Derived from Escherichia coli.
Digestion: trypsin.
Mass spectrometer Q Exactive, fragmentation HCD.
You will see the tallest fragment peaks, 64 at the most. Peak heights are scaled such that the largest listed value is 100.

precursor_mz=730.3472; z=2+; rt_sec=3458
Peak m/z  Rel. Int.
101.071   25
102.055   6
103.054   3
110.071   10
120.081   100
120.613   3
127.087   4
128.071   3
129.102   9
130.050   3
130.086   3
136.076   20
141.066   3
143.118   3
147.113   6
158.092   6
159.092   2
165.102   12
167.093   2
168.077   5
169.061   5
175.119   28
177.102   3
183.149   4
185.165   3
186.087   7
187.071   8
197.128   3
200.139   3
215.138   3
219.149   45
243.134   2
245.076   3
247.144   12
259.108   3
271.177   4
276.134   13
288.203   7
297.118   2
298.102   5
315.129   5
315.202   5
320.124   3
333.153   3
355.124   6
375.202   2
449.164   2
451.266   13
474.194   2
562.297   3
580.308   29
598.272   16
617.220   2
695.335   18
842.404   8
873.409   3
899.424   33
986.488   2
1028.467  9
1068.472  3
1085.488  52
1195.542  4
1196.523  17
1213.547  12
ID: VFQGEGFDEYLR
Est. probability: 99%
Chemical formula: C67H94N16O21 | Monoisotopic mass: 1458.6779 Da | Precursor mass error: +1.3 ppm | Bond coverage: 10 of 11 | Measured neutral mass: 1458.680 Da | Order taken from the database: V1-F2
Peak assignments: {"Imm-Q": 101.071, "Imm-E": 102.055, "Imm-F": 120.081, "Imm-Y": 136.076, "y1-NH3": 158.092, "internal GE-H2O": 169.061, "y1": 175.119, "internal QG": 186.087, "internal GE": 187.071, "a2": 219.149, "internal DE": 245.076, "b2": 247.144, "y2-NH3": 271.177, "internal FQ": 276.134, "y2": 288.203, "internal QGE-H2O": 297.118, "internal QGE": 315.129, "internal GFD": 320.124, "internal FQG": 333.153, "b3": 375.202, "internal EGFD": 449.164, "y3": 451.266, "y4-H2O": 562.297, "y4": 580.308, "y10-H2O²⁺": 598.272, "y5": 695.335, "y6": 842.404, "y7": 899.424, "y8": 1028.467, "y9": 1085.488, "y10-H2O": 1195.542, "y10-NH3": 1196.523, "y10": 1213.547}